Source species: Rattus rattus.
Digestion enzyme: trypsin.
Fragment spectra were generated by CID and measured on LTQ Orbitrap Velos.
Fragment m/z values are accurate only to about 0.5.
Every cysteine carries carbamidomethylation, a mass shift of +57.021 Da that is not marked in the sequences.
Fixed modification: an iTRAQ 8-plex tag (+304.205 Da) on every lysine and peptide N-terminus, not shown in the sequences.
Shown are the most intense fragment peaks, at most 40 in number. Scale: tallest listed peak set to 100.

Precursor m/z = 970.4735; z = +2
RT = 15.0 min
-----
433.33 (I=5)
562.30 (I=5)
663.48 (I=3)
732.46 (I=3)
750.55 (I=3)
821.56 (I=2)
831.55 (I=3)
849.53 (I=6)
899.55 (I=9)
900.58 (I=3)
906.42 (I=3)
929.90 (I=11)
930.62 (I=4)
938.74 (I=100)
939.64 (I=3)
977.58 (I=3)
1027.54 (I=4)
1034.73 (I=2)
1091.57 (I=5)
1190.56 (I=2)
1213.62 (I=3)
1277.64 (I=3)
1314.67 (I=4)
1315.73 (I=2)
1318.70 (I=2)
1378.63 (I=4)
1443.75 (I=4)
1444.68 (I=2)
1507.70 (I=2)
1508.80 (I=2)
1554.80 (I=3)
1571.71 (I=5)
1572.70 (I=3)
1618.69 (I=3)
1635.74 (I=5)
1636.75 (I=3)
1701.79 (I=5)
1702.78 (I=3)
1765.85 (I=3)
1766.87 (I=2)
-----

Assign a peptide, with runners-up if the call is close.
QETSVQGGGGLAM(+15.99)NDR
P(correct): 99%

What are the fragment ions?
433.33 b1; 562.30 b2; 663.48 b3; 732.46 b4-H2O; 750.55 b4; 821.56 a5; 831.55 b5-H2O; 906.42 y9; 977.58 b6; 1034.73 b7; 1190.56 y12; 1277.64 y13; 1318.70 b11; 1378.63 y14; 1507.70 y15; 1765.85 b15; 1766.87 b15 iso1